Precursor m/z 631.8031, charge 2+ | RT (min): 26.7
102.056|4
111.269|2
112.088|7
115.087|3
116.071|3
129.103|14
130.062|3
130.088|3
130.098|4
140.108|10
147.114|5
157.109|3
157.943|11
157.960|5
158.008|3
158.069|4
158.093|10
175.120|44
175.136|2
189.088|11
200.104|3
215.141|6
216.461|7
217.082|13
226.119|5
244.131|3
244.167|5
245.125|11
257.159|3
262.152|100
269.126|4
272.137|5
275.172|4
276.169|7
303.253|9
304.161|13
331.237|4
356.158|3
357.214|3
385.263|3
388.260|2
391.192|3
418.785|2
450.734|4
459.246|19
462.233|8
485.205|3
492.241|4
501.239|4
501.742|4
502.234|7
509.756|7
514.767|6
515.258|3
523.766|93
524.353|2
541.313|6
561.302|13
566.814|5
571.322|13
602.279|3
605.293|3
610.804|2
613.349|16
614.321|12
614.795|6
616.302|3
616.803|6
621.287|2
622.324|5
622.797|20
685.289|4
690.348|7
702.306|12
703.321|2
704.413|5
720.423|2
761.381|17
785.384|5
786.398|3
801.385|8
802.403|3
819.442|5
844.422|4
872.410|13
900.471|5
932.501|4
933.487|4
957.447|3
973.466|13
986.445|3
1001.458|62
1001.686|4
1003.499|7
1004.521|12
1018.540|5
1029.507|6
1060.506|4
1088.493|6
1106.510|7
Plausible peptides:
#1 SEERAEVAESR: 0.99
Modified residues: none; Molecular formula: C49H83N17O22; Matched intensity: 61%; Cleavages seen: 9 of 10; Stretches of unproven order: S1-E2
Labelled peaks: 102.056 immonium E, 112.088 immonium R-NH3, 157.109 y1-H2O, 158.093 y1-NH3, 175.120 y1, 189.088 a2, 217.082 b2, 245.125 y2-NH3, 262.152 y2, 391.192 y3, 450.734 y8-NH3^2+, 459.246 y8^2+, 462.233 y4, 485.205 b4-NH3, 501.239 b9^2+, 501.742 b9^2+ isotope, 502.234 b4, 514.767 y9-H2O^2+, 515.258 y9-NH3^2+, 523.766 y9^2+, 561.302 y5, 622.797 p-H2O^2+, 685.289 b6-NH3, 690.348 y6, 702.306 b6, 761.381 y7, 801.385 b7, 844.422 a8, 872.410 b8, 973.466 a9, 1001.458 b9, 1029.507 y9-NH3, 1088.493 b10

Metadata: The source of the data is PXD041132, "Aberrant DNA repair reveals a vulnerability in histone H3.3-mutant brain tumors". The sample was prepared from Homo sapiens. Recorded for this sample: strain: U2OS; material: cells (histone gel bands from total extract). Enzymatic digestion was performed using trypsin. The peptide ions were fragmented by HCD; the mass spectrometer was Q Exactive HF.